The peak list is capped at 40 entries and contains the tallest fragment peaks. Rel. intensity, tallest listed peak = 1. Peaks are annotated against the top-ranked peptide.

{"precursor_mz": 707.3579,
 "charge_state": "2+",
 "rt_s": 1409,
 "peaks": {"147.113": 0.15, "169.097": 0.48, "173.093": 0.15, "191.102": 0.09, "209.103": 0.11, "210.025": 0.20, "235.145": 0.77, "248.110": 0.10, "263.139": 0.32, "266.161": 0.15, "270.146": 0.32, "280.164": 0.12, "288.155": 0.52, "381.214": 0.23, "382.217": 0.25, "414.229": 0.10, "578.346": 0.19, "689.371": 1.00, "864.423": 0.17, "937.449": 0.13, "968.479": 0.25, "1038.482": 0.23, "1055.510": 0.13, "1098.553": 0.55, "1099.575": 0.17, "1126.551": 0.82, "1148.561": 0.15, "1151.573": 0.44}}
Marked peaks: 191.102 (y2 +AT) | 288.155 (y3 +P) | 1038.482 (y10) | 1151.573 (y11 +L) | 263.139 (b2 +YV) | 968.479 (b8) | 1055.510 (b9 +S) | 1126.551 (b10 +A) | 173.093 (y2-H2O) | 270.146 (y3-H2O) | 235.145 (a2) | 1098.553 (a10) | 169.097 (internal AP)
Top hit: YVLTGRYDSAPAT
ID confidence: 0.99
Mods: none; Formula: C63H96N16O21; Theoretical neutral mass: 1412.6936 Da; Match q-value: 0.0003; Precursor neutral mass: 1412.701 Da; Cleavage: one end was not made by the enzyme

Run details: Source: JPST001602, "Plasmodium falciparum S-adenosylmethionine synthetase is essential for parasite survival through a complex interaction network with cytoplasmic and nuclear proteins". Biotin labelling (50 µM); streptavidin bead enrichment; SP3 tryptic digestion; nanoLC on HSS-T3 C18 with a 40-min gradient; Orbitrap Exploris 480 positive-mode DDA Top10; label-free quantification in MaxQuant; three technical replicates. Conditions of this sample: organism: Plasmodium falciparum; strain: NF54; extract: streptavidin pull-down of biotinylated proteins; method: nanoLC-MS/MS Orbitrap Exploris 480 DDA positive mode. The protease used was trypsin. For these spectra the fragmentation method was HCD.